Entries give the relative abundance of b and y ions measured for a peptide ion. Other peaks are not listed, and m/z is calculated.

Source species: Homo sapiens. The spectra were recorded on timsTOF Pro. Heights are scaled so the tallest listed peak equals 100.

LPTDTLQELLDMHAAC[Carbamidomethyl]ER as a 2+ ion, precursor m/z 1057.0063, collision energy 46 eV
606.266 100 <y5>
641.350 100 <b6>
874.366 85 <y7>
743.325 58 <y6>
427.219 46 <b4>
1011.536 46 <b9>
464.192 44 <y3>
528.266 19 <b5>
535.229 19 <y4>

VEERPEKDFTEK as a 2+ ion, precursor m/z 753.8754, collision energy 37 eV
993.489 100 <y8>
1130.548 66 <b9>
276.155 59 <y2>
524.271 48 <y4>
983.479 47 <b8>
377.203 45 <y3>
767.393 41 <y6>
514.262 13 <b4>

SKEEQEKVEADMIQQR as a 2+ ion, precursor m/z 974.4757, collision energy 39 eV
859.416 100 <b7>
675.361 90 <y5>
544.320 79 <y4>
1346.673 60 <y11>
474.219 52 <b4>
431.236 38 <y3>
602.278 38 <b5>
861.425 36 <y7>
1089.536 31 <y9>
1273.591 30 <b11>
731.321 16 <b6>
990.467 14 <y8>
303.178 13 <y2>

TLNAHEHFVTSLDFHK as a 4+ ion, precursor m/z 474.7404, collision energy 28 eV
402.193 100 <b7^2>
475.728 89 <b8^2>
284.172 79 <y2>
537.278 69 <b5>
424.219 66 <y7^2>
546.267 57 <y4>
659.351 57 <y5>
615.817 56 <y10^2>
431.240 55 <y3>
784.386 54 <y13^2>
847.431 53 <y7>
803.379 38 <b7>
330.179 11 <y5^2>
666.321 11 <b6>
946.499 11 <y8>
950.448 11 <b8>
746.383 10 <y6>
875.421 10 <b15^2>

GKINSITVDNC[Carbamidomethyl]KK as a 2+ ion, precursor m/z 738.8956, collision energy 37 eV
664.308 100 <y5>
864.424 97 <y7>
435.238 94 <y3>
500.283 83 <b5>
549.281 81 <y4>
613.367 81 <b6>
763.377 76 <y6>
413.251 71 <b4>
299.208 69 <b3>
275.208 63 <y2>
1178.583 63 <y10>
1064.541 58 <y9>
977.508 53 <y8>
1202.583 46 <b11>
813.483 45 <b8>
928.510 44 <b9>
1291.667 33 <y11>

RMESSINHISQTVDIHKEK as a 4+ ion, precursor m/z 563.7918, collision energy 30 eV
818.383 100 <b7>
541.309 72 <y4>
478.224 66 <b8^2>
404.250 65 <y3>
327.700 56 <y5^2>
704.340 56 <b6>
385.214 44 <y6^2>
692.836 39 <b12^2>
534.766 37 <b9^2>
504.223 34 <b4>
1297.711 32 <y11>
578.282 32 <b10^2>
868.489 28 <y7>
591.255 23 <b5>
799.883 22 <b14^2>
955.441 19 <b8>
769.420 18 <y6>
276.155 18 <y2>
1068.526 17 <b9>
642.312 7 <b11^2>
654.393 7 <y5>
969.536 7 <y8>